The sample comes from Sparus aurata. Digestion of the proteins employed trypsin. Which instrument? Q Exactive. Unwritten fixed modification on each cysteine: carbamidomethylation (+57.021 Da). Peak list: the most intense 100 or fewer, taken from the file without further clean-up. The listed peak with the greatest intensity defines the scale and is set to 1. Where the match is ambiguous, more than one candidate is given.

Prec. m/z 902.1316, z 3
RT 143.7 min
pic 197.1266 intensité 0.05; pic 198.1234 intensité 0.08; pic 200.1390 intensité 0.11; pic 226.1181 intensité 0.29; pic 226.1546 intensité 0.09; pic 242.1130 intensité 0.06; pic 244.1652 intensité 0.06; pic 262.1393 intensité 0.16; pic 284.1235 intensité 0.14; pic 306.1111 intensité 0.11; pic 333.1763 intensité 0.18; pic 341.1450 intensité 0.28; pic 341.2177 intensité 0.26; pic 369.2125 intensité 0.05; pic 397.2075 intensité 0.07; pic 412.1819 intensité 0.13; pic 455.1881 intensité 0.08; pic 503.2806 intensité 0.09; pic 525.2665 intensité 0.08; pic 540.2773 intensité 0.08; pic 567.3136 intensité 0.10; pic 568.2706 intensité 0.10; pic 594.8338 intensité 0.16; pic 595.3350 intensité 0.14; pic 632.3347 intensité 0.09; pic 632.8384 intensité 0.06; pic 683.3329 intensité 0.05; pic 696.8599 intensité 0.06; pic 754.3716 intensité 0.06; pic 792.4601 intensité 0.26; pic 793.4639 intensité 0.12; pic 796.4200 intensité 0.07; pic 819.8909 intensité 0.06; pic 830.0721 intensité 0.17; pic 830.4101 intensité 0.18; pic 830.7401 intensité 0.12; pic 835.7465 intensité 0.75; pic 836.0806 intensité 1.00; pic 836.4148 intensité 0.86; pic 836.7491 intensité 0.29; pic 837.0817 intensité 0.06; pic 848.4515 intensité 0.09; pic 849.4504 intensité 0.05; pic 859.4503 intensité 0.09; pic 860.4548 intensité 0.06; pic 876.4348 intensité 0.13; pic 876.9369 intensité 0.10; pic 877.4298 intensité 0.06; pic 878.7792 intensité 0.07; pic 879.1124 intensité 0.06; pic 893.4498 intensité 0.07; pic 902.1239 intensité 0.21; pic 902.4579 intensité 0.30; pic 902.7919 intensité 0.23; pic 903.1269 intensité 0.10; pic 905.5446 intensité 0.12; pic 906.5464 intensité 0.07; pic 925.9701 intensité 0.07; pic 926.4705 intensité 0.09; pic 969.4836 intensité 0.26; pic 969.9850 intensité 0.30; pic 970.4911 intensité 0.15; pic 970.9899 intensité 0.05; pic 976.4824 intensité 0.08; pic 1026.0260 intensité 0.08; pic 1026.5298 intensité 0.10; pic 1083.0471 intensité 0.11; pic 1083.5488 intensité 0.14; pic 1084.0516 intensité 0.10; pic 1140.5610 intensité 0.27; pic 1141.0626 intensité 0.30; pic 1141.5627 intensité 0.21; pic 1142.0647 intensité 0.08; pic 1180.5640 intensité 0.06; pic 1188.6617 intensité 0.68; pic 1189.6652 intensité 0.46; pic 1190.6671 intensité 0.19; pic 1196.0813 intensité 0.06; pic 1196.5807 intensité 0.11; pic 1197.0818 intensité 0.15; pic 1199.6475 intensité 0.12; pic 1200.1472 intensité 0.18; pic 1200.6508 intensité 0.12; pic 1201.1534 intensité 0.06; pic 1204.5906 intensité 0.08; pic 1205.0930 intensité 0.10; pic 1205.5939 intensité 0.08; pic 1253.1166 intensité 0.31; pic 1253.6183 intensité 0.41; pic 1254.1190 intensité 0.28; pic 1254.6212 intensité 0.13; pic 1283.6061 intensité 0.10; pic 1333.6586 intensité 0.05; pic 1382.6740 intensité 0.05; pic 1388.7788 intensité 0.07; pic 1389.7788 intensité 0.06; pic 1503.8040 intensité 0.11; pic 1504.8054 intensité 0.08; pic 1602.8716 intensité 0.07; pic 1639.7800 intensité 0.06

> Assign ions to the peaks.
262.1393 (y2 +DK), 333.1763 (y3 +A), 503.2806 (y5 +GI), 696.8599 (y12 2+), 754.3716 (y13 2+ +D), 819.8909 (y14 2+ +M), 876.4348 (y15 2+ +I), 925.9701 (y16 2+ +V), 969.4836 (y17 2+ +S), 1026.0260 (y18 2+ +L), 1083.0471 (y19 2+ +N), 1140.5610 (y20 2+ +D), 1204.5906 (y21 2+ +Q), 1253.1166 (y22 2+ +P), 835.7465 (y22 3+), 200.1390 (b2 +AK), 540.2773 (b5 +PQD), 1196.0813 (y21-NH3 2+), 902.1239 (precursor 3+), 341.1450 (internal PQD), 455.1881 (internal PQDN), 568.2706 (internal PQDNL), 836.0806 (y22 3+ isotope), 836.4148 (y22 3+ 2nd isotope), 836.7491 (y22 3+ 3rd isotope), 876.9369 (y15 2+ isotope), 902.4579 (precursor 3+ isotope), 902.7919 (precursor 3+ 2nd isotope), 903.1269 (precursor 3+ 3rd isotope), 926.4705 (y16 2+ isotope), 969.9850 (y17 2+ isotope), 970.4911 (y17 2+ 2nd isotope), 970.9899 (y17 2+ 3rd isotope), 1026.5298 (y18 2+ isotope), 1083.5488 (y19 2+ isotope), 1084.0516 (y19 2+ 2nd isotope), 1141.0626 (y20 2+ isotope), 1141.5627 (y20 2+ 2nd isotope), 1142.0647 (y20 2+ 3rd isotope), 1196.5807 (y21-NH3 2+ isotope), 1197.0818 (y21-NH3 2+ 2nd isotope), 1205.0930 (y21 2+ isotope), 1205.5939 (y21 2+ 2nd isotope), 1253.6183 (y22 2+ isotope), 1254.1190 (y22 2+ 2nd isotope), 1254.6212 (y22 2+ 3rd isotope)

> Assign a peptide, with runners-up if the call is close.
AKPQDNLSVIMDEIRAQYEGIADK (almost certain, 99%)